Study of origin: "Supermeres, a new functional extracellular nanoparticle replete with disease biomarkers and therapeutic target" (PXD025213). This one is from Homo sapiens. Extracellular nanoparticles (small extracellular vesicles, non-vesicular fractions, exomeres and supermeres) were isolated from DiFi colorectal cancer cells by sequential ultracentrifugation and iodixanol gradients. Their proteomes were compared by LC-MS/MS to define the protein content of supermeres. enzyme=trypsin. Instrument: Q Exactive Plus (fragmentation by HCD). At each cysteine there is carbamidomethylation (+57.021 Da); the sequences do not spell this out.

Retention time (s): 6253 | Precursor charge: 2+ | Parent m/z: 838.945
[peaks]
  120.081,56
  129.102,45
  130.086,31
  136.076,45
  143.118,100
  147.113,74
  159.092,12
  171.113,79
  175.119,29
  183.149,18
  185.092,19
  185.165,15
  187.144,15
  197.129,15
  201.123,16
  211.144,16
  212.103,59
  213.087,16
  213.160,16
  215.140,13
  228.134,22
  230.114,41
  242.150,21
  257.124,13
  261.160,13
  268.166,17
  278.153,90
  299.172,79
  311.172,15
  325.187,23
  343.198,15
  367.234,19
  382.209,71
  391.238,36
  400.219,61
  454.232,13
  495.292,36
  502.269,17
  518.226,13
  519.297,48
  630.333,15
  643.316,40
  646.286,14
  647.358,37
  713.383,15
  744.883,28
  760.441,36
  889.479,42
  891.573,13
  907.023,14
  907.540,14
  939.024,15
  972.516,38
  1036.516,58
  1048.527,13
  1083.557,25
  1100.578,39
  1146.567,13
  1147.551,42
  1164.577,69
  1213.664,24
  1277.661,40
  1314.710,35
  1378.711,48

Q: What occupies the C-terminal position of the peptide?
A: Lysine, i.e. K.

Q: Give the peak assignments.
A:
147.113,y1 +K
278.153,y2 +M
391.238,y3 +I
519.297,y4 +Q
647.358,y5 +Q
760.441,y6 +L
889.479,y7 +E
1036.516,y8 +M(ox)
1164.577,y9 +Q
1277.661,y10 +L
1378.711,y11 +T
171.113,b2 +AV
299.172,b3 +Q
400.219,b4 +T
129.102,y1-H2O
130.086,y1-NH3
502.269,y4-NH3
630.333,y5-NH3
972.516,y8-CH4SO
1100.578,y9-CH4SO
1146.567,y9-H2O
1147.551,y9-NH3
1213.664,y10-CH4SO
1314.710,y11-CH4SO
744.883,y12-H2O^2
382.209,b4-H2O
495.292,b5-H2O
143.118,a2
187.144,int TL-CO
197.129,int TL-H2O
212.103,int QT-H2O
215.140,int TL
228.134,int VQ
230.114,int QT
242.150,int LQ
257.124,int QQ
325.187,int QTL-H2O
343.198,int QTL
518.226,int LQM(ox)E

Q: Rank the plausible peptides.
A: AVQTLQM(ox)ELQQIMK
Reliability: 0.99

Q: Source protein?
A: Glutamine--fructose-6-phosphate aminotransferase [isomerizing] 1 (GFPT1, Q06210), residues 323 to 336.

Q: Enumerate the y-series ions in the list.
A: y1, y2, y3, y4, y5, y6, y7, y8, y9, y10 and y11.

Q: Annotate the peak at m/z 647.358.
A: Identity of m/z 647.358: y5 - the last 5 residues (QQIMK), charge 1+.

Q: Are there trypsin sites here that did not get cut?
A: No site was missed.